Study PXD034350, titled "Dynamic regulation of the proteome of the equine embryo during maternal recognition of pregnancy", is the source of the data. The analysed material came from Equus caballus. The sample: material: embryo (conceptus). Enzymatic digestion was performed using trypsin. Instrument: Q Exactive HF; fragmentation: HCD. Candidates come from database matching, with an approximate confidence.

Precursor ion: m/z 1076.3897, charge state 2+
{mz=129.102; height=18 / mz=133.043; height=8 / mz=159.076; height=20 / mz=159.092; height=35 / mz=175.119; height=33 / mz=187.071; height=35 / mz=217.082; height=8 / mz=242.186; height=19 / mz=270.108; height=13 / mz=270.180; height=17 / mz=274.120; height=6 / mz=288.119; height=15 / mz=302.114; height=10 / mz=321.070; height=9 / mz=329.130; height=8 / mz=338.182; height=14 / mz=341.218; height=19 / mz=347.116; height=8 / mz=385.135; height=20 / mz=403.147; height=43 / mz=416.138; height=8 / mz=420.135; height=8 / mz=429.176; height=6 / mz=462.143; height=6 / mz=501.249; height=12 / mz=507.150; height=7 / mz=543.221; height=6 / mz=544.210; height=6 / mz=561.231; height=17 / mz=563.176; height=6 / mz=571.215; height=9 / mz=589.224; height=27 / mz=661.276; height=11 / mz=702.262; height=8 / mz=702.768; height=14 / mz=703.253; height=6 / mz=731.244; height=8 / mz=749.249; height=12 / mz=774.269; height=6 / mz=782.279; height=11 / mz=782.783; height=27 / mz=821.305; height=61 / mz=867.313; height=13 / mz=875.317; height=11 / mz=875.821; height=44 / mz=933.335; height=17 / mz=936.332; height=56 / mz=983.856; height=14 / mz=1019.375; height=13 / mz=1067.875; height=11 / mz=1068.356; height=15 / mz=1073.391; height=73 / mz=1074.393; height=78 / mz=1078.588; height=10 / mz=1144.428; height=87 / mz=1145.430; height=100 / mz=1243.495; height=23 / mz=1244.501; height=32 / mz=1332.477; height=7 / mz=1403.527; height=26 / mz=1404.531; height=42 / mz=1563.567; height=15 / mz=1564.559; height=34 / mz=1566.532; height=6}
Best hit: DATDWC[+57.0215]C[+57.0215]VAHDC[+57.0215]C[+57.0215]YYR, confident, 99%
Mods: carbamidomethylation on C6, carbamidomethylation on C7, carbamidomethylation on C12 and carbamidomethylation on C13 | Theoretical neutral mass: 2150.7703 Da | Mass error: -2.5 ppm | Cleavages seen: 14 of 15 | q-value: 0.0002 | Protein match: Phospholipase A2 (PLA2G2A, A0A9L0RFD9) | Residues: 154-169 | Species: Equus caballus | Precursor neutral mass: 2150.765 Da | Residues whose order the peaks leave open: D1-A2
Ion assignments: 175.119 is y1, 338.182 is y2, 501.249 is y3, 661.276 is y4, 821.305 is y5, 936.332 is y6, 1073.391 is y7, 1144.428 is y8, 1243.495 is y9, 1403.527 is y10, 702.262 is y10++, 1563.567 is y11, 782.279 is y11++, 875.317 is y12++, 187.071 is b2, 288.119 is b3, 403.147 is b4, 589.224 is b5, 749.249 is b6, 270.108 is b3-H2O, 385.135 is b4-H2O, 571.215 is b5-H2O, 731.244 is b6-H2O, 159.076 is a2, 561.231 is a5, 1067.875 is parent-NH3++, 217.082 is TD internal, 274.120 is DW-CO internal, 302.114 is DW internal, 321.070 is C[+57.0215]C[+57.0215] internal, 347.116 is WC[+57.0215] internal, 420.135 is C[+57.0215]C[+57.0215]V internal, 462.143 is DWC[+57.0215] internal, 507.150 is WC[+57.0215]C[+57.0215] internal, 133.043 is imm(C(cam)), 159.092 is imm(W), 1074.393 is y7 isotope, 1145.430 is y8 isotope, 1244.501 is y9 isotope, 1404.531 is y10 isotope